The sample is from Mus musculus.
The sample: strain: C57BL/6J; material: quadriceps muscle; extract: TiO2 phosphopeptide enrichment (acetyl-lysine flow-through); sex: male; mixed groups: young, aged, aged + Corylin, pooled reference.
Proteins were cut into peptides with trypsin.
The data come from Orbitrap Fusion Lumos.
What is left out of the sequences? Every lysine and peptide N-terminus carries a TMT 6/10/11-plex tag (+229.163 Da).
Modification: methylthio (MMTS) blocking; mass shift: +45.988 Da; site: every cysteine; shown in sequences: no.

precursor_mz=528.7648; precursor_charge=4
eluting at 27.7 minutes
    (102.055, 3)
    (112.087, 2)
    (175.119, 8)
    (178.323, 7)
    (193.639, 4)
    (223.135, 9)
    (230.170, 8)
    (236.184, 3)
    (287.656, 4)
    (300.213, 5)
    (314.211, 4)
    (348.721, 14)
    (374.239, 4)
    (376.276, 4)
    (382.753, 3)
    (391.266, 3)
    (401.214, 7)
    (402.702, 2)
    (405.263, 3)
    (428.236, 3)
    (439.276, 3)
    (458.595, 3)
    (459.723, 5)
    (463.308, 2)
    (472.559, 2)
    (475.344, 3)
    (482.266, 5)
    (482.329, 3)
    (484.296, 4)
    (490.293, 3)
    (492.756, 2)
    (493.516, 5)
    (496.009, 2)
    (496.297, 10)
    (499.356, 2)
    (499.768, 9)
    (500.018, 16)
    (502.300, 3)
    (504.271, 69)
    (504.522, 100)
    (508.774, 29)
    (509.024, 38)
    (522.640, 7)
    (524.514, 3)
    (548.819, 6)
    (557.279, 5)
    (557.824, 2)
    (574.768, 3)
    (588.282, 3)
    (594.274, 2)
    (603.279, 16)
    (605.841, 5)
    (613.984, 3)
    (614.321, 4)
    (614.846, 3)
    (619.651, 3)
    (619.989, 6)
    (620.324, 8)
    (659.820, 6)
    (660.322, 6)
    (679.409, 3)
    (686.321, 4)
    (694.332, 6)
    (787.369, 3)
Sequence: RLQS(ph)IGTENTEENRR - 99%
Mods: phosphorylation on S4
Formula: C79[13C]4H144N28[15N]O33P
Precursor mass error: -1.1 ppm
Share of listed intensity explained: 59%
Bond coverage: 11 of 14
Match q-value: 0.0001
Measured neutral mass: 2111.030 Da
Order not fixed by the main ion series: T7-E8, T10-E11, N13-R14
Peak annotations: parent-98^4+ 13C = 504.522, parent-98^4+ = 504.271, y10^2+ = 603.279, b4-98^2+ = 348.721, y3^2+ = 223.135, whole tag = 230.170, y1 = 175.119, y12-98^2+ = 694.332, b8-98^2+ = 548.819, y11^2+ 13C = 660.322, y11^2+ = 659.820, y7^2+ = 459.723, b9-98^2+ = 605.841, y4-17 = 557.279, b3^2+ = 314.211, y4^2+ = 287.656, b7-98^2+ = 484.296, b1^2+ = 193.639, y5-17 = 686.321, y9^2+ = 574.768, b5-98^2+ = 405.263, y3-17 = 428.236, y6-17 = 787.369, b2-17 = 482.329, imm. E = 102.055, parent-17^4+ = 524.514, y10-18^2+ = 594.274, y6^2+ = 402.702, b2 = 499.356, imm. R-17 = 112.087